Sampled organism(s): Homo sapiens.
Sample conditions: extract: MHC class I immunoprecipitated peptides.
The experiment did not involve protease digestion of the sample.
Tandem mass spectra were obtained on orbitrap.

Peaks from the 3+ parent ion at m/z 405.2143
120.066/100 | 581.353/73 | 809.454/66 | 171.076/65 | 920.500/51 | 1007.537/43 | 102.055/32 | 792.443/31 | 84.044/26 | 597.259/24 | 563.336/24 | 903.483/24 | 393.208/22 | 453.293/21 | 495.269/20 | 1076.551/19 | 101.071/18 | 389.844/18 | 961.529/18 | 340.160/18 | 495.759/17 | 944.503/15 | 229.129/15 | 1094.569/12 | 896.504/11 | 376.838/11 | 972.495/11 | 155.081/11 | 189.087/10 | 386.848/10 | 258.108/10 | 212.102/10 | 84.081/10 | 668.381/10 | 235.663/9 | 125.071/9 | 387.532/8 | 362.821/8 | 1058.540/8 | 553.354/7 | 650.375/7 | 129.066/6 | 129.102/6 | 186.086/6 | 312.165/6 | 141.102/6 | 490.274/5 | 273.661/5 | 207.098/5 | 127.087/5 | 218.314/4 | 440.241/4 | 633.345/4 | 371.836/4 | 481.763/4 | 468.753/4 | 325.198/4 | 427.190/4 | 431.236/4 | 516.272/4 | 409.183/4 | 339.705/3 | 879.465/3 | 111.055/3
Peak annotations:
ion	m/z
y1	120.066
b5	581.353
b9	920.500
b10	1007.537
y1-H2O	102.055
b8	792.443
imm Q-NH3	84.044
b5-H2O	563.336
b9-NH3	903.483
b4	453.293
b10-H2O++	495.269
b11-H2O	1076.551
imm Q	101.071
internal QPGG	340.160
b10-NH3++	495.759
b11	1094.569
internal PG	155.081
y2-H2O	189.087
internal PGG	212.102
imm K-NH3	84.081
a5	553.354
internal GQ	186.086
a2	141.102
y2	207.098
internal PG-CO	127.087
b3	325.198
internal PGGQS	427.190
b6++	339.705
Candidate: APRKQPGGQSST, probability 99%
Formula: C49H84N18O18
Calculated mass: 1212.6211 Da
Cleavages seen: 8 of 11
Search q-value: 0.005
Protein's organism: Homo sapiens
Observed mass: 1212.621 Da